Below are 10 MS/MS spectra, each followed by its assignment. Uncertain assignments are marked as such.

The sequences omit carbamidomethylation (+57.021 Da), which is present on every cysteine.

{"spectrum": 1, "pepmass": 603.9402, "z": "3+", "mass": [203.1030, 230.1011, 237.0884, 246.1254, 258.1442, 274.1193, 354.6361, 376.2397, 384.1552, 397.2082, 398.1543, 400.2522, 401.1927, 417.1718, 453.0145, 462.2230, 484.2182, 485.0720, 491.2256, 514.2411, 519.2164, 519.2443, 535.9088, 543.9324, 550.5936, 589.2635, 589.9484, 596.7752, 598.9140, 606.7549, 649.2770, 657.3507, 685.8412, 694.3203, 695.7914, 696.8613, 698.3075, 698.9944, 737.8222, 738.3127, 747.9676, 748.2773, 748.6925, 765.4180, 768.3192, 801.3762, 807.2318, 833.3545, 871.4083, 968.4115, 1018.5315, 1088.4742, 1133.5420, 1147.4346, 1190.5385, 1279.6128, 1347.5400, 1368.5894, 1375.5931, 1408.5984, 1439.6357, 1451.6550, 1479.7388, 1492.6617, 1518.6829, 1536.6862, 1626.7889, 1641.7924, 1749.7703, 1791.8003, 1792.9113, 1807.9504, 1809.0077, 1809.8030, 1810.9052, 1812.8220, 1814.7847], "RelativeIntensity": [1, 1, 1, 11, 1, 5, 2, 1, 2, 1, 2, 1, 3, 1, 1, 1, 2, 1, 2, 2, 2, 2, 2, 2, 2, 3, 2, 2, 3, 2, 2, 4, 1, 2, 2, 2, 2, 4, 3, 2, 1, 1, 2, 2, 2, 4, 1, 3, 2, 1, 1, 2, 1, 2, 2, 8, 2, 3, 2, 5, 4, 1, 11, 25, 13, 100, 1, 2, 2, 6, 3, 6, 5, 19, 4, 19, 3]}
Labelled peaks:
y4	519.24
y7 +PAN	801.38
y7++	401.19
y12	1368.59
y13 +A	1439.64
y14 +P	1536.69
y15+++ +I	550.59
b2 +CI	274.12
y2-NH3	258.14
y14-H2O	1518.68
b10-H2O	1088.47
a2	246.13
precursor	1809.80
ID: CIPALDSLTPANEDQK with a calcium ion in place of two protons (+37.947 Da) (unlocalised)
P(correct): 40%
Not ruled out: none

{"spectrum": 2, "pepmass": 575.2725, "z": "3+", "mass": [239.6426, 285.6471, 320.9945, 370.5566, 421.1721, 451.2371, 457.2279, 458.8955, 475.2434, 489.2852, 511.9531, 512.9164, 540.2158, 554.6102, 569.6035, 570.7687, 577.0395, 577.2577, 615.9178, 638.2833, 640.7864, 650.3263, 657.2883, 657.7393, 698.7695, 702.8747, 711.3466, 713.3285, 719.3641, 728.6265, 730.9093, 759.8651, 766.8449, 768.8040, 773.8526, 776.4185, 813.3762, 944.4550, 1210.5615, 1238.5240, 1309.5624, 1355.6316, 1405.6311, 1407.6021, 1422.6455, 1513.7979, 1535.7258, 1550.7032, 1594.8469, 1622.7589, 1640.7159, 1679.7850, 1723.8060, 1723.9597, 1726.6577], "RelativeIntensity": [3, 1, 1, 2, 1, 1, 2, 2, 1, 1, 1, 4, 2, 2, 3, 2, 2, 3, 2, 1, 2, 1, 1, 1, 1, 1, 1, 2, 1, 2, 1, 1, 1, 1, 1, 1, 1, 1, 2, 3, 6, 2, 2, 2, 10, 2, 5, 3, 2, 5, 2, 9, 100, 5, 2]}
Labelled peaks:
y11	1238.52
y12 +A	1309.56
y13 +L	1422.65
y14 +I	1535.73
y15 +S	1622.76
y9-NH3++	540.22
y13-NH3	1405.63
b15-NH3++	766.84
precursor-NH3+++	569.60
precursor	1723.81
ID: TSILAAANPISGHYDR with a calcium ion in place of two protons (+37.947 Da) (unlocalised)
P(correct): 40%
Not ruled out: AMEARAM[Oxidation]EVRGMEAR (15%)
More than one sequence is compatible with the scan.

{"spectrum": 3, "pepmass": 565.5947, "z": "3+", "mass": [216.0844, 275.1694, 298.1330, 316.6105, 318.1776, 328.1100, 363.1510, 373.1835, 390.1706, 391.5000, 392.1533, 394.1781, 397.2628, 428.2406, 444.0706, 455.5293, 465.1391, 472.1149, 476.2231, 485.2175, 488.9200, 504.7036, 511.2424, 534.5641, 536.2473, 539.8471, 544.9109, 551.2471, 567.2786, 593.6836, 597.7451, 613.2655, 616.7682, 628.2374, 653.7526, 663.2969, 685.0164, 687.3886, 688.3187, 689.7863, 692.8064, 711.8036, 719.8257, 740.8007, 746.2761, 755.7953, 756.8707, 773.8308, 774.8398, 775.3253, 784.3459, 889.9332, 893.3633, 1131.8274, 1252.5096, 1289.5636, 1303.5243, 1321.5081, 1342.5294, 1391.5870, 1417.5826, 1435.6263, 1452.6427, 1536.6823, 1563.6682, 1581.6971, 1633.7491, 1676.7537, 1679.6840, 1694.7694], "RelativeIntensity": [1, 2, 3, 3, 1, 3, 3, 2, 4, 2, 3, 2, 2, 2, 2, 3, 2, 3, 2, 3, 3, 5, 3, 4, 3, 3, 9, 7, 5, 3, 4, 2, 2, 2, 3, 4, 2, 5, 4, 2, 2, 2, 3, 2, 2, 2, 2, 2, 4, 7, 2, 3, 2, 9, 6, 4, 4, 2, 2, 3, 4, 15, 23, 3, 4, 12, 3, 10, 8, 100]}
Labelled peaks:
y2 +QK	275.17
y6	687.39
y13	1452.64
y14 +E	1581.70
b8	893.36
b11 +DLM	1252.51
y13-NH3	1435.63
y14-H2O	1563.67
precursor	1694.77
ID: LEQGQAIDDLMPAQK and a calcium ion in place of two protons (+37.947 Da), position not fixed by the fragments
P(correct): 30%
Not ruled out: none

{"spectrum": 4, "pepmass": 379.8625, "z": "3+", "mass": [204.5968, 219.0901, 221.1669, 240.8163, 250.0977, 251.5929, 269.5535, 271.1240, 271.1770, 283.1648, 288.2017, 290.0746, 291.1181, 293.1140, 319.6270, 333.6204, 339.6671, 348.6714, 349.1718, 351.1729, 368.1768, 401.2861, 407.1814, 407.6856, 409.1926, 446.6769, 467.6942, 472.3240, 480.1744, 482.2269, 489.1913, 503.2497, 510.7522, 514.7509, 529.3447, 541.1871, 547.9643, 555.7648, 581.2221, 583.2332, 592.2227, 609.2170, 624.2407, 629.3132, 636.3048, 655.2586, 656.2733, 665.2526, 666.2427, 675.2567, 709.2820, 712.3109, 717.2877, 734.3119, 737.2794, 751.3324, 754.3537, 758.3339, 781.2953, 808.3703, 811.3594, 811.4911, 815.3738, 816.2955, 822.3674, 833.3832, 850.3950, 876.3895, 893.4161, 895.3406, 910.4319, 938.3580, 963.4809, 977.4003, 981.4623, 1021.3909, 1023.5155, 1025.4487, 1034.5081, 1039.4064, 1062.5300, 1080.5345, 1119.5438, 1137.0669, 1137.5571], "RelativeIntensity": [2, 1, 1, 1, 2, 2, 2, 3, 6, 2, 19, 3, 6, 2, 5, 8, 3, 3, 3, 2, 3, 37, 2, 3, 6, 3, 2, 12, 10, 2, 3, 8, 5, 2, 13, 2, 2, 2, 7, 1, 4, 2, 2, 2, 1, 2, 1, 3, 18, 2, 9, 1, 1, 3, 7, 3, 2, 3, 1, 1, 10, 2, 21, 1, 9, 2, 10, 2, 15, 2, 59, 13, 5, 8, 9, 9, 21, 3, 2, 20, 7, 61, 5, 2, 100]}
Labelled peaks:
y2 +LR	288.20
y3 +L	401.29
y4 +A	472.32
y5 +G	529.34
y6++ +E[Cation:K]	348.67
y7 +D	811.36
y8 +V	910.43
y9 +I	1023.52
y10 +G	1080.53
b6	609.22
b7 +G	666.24
b8 +A	737.28
y2-NH3	271.18
y6-H2O++	339.67
y8-NH3	893.42
y9-H2O++	503.25
y10-H2O	1062.53
a8	709.28
precursor	1137.56
ID: GGIVDEGALLR plus a potassium ion in place of a proton (+37.956 Da), site not determined
P(correct): 90%
Not ruled out: none
Protein match: D-3-phosphoglycerate dehydrogenase (PHGDH, O43175)

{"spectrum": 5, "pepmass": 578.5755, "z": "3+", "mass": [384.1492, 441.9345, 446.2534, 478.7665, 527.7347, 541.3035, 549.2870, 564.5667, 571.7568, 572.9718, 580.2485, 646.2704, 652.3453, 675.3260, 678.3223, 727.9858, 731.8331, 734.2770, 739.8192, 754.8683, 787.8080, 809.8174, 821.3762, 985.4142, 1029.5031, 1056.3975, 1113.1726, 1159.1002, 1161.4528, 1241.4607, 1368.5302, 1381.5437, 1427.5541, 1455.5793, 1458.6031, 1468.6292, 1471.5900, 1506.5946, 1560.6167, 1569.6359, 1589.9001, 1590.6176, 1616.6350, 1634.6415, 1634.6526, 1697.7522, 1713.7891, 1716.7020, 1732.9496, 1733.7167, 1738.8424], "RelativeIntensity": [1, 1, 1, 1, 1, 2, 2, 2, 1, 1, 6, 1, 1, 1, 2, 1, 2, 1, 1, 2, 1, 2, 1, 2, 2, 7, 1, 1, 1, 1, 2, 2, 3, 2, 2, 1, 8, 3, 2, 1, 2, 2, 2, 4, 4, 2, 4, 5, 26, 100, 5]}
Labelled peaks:
y4	549.29
y5 +E	678.32
y11	1471.59
y12 +Y	1634.64
b8	1056.40
y12-H2O	1616.64
precursor	1733.72
ID: VYSYYNLDETCIR with a calcium ion in place of two protons (+37.947 Da); the site is not settled
P(correct): 35%
Not ruled out: none

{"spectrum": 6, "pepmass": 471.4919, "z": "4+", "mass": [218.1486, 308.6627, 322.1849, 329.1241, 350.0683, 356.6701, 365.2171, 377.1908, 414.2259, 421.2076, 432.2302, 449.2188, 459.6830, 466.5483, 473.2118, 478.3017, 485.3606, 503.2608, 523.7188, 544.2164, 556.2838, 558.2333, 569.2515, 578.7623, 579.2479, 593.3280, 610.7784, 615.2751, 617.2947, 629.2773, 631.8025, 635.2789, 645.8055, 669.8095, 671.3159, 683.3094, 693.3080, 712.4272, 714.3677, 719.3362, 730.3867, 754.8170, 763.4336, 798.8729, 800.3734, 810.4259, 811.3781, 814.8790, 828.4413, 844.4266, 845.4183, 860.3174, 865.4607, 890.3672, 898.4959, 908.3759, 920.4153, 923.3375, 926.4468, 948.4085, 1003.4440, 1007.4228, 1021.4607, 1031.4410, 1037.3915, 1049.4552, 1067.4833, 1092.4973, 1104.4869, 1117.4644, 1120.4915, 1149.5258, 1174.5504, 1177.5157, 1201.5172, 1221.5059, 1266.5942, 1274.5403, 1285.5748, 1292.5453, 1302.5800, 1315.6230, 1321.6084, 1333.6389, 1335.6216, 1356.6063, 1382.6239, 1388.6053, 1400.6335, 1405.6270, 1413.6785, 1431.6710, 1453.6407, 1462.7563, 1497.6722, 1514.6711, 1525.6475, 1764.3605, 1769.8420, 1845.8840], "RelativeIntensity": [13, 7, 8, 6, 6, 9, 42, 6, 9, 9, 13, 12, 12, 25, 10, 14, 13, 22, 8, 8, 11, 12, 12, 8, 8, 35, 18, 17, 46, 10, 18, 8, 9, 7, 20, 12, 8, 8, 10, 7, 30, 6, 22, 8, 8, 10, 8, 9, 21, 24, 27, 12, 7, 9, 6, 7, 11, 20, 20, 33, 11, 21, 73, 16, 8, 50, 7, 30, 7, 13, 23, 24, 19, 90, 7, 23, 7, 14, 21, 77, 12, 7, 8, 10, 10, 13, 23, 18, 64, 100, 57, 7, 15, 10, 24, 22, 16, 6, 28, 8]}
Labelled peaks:
y2 +AK	218.15
y3 +F	365.22
y4 +I	478.30
y5 +D	593.33
y7 +GL	763.43
y13	1400.63
y14 +N	1514.67
y17 +AAL	1769.84
b9	948.41
b10 +T	1049.46
b11 +A	1120.49
b12 +G	1177.52
b14 +LD	1405.63
y12-H2O	1285.57
y13-H2O	1382.62
y14-NH3	1497.67
b10-H2O	1031.44
b14-NH3	1388.61
a9	920.42
a10	1021.46
a11	1092.50
a12	1149.53
ID: LAALNPESNTAGLDIFAK + a potassium ion in place of a proton (+37.956 Da) (site open)
P(correct): 90%
Not ruled out: none
Protein match: Chloride intracellular channel protein 1 (CLIC1, O00299)

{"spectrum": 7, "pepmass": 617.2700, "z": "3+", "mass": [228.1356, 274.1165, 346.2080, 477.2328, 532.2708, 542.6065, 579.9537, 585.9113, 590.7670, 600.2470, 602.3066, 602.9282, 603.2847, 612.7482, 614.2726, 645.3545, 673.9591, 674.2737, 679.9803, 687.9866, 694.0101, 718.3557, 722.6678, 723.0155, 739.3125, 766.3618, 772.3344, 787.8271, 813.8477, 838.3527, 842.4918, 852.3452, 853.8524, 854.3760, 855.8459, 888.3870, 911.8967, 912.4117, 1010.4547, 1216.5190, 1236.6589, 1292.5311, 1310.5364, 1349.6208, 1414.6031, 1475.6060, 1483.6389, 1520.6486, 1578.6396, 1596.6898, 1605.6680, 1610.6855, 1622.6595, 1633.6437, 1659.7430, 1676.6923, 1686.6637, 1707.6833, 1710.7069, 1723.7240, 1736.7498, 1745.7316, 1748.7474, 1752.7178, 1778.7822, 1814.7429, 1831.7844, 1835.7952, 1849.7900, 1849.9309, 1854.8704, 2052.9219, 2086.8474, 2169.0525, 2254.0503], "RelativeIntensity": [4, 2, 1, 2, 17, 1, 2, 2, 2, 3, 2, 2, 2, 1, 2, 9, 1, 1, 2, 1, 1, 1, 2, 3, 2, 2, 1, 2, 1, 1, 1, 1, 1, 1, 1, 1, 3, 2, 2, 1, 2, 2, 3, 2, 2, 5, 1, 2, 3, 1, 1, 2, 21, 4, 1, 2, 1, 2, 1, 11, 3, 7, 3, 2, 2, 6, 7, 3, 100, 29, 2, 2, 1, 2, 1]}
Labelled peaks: none made
ID: no reliable match

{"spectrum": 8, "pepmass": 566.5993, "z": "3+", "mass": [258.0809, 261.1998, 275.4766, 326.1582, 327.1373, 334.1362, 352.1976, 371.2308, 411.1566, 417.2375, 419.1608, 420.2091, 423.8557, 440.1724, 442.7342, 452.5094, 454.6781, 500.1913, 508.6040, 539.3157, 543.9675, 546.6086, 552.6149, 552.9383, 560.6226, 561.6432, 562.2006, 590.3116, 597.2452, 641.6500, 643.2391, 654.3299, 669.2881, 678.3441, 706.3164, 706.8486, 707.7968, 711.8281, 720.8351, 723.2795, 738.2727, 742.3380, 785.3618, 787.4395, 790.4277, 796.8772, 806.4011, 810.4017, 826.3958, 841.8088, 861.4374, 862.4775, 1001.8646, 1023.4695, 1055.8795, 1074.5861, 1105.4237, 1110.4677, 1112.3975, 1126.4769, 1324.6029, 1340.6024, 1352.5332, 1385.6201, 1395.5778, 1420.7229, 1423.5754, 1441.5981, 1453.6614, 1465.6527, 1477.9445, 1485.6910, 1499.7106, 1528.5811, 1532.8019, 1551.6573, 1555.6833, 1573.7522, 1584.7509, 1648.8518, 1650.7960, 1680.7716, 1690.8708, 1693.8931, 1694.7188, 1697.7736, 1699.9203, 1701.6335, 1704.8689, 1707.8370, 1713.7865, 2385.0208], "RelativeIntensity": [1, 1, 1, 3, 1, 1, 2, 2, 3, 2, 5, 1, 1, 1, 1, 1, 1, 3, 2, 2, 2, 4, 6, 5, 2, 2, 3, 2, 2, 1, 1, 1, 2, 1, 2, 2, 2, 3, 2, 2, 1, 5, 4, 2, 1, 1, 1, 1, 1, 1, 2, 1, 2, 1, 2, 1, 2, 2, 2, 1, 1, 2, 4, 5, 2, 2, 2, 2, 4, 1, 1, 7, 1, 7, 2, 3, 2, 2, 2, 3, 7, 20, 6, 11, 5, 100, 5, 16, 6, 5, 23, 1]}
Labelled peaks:
y5	590.31
y6++ +L	352.20
y7 +S	790.43
y13++	742.34
b12	1352.53
b13 +A	1423.58
b14 +K	1551.66
y13-H2O	1465.65
a13	1395.58
precursor	1697.77
ID: DVVICPDASLEDAKK and a potassium ion in place of a proton (+37.956 Da), position not fixed by the fragments
P(correct): 40%
Not ruled out: none

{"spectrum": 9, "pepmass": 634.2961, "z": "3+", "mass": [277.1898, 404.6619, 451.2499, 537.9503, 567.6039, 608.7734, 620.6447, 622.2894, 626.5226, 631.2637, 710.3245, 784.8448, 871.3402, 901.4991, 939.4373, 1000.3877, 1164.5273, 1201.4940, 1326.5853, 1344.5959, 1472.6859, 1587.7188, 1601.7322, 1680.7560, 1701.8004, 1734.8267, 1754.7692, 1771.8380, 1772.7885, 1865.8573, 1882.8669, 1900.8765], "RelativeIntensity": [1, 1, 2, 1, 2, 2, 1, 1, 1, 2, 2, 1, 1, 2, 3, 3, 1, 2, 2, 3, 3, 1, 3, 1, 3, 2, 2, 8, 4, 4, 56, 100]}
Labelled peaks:
y7	901.50
y7++	451.25
y10 +E[Cation:Ca]FE	1344.60
y11 +K	1472.69
y12 +E	1601.73
y13+++ +V	567.60
y14 +A	1771.84
b7	871.34
b8 +E	1000.39
b14	1754.77
y10-H2O	1326.59
b12-H2O++	710.32
precursor	1900.88
ID: EAVEKEFEPLLNWMK + a calcium ion in place of two protons (+37.947 Da) (site open)
P(correct): 40%
Not ruled out: none

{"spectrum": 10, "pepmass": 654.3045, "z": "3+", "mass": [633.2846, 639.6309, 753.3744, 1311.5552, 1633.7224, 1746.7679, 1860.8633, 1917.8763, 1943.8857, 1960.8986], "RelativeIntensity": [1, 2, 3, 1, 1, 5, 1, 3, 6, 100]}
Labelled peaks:
y6	753.37
y14	1746.77
precursor	1960.90
ID: TLNDELEIIEGMKFDR + a calcium ion in place of two protons (+37.947 Da) (site open)
P(correct): 40%
Not ruled out: none

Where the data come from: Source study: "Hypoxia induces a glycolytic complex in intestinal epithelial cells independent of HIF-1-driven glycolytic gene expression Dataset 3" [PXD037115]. Taxon: Homo sapiens. Digestion protease: trypsin. The mass spectrometer was Q Exactive. Multiply charged fragments may be listed at their singly charged m/z, since the data were charge-deconvoluted.